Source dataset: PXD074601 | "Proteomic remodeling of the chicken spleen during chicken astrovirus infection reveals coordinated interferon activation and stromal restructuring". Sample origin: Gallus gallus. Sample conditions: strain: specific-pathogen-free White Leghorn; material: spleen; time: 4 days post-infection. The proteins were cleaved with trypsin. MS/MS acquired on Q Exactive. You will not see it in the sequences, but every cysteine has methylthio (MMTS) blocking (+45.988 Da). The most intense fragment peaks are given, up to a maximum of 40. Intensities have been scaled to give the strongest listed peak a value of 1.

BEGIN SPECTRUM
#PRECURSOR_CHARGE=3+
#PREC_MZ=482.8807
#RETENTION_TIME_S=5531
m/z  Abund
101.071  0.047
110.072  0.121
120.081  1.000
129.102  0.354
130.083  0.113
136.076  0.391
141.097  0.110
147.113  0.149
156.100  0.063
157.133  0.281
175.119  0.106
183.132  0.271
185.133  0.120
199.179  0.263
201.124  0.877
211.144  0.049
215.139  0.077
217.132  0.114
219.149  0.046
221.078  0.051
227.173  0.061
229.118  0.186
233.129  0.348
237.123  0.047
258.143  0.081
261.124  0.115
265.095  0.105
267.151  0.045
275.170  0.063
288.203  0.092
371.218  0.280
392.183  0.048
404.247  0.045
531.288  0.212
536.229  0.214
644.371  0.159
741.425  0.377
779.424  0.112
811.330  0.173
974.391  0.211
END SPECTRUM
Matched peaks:
120.081,F immonium
201.124,a(2)+
136.076,Y immonium
129.102,y(1)-H2O+
233.129,internal PY-CO
536.229,y(8)++
974.391,y(7)+
229.118,b(2)+
811.330,y(6)+
147.113,y(1)+
261.124,internal PY
258.143,y(2)-H2O+
404.247,y(3)+
Likeliest peptide: DLFPYEECKEK
Reliability: high
Competing matches: none
Modifications: only the fixed ones
Monoisotopic mass: 1445.6207 Da
Bond coverage: 6 of 10
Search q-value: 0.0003
Taxon: Gallus gallus
Observed mass: 1445.620 Da
Order taken from the database: D1-L2, E6-C8, K9-E10